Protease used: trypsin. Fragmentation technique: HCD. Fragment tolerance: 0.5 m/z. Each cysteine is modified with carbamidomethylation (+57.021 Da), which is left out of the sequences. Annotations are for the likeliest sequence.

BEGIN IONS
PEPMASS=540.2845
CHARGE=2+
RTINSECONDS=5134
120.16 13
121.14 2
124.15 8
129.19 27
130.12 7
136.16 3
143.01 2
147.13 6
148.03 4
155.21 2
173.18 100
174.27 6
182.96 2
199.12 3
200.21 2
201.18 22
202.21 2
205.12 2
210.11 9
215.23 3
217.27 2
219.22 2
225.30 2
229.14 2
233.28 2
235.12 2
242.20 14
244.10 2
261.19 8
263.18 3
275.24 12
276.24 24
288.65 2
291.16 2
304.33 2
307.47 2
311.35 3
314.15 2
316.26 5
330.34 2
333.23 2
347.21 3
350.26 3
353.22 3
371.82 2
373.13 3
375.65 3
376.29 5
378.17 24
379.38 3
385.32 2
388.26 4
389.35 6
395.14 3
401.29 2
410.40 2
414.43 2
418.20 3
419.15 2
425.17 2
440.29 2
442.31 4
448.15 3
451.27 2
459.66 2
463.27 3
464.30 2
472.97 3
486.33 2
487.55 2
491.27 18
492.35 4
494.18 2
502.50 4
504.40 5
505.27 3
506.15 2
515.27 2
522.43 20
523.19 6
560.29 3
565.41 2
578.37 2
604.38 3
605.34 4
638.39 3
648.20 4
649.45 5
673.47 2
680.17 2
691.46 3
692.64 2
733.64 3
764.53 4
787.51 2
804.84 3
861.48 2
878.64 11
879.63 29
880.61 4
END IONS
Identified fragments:
276.24	y2+ +KQ[Deamidated]
389.35	y3+ +I
502.50	y4+ +L
649.45	y5+ +F
764.53	y6+ +D
879.63	y7+ +D
201.18	b2+ +SL
316.26	b3+ +D
578.37	b5+ +DF
691.46	b6+ +L
861.48	y7-H2O+
560.29	b5-H2O+
673.47	b6-H2O+
173.18	a2+
120.16	immonium F
880.61	y7+ M+1
ID: SLDDFLIKQ[Deamidated]
P(correct): 95%
Calculated mass: 1078.5546 Da; Error: -0.2 ppm; Share of listed intensity explained: 39%; Cleavages seen: 6 of 8; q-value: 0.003; Stretches of unproven order: S1-L2, K8-Q9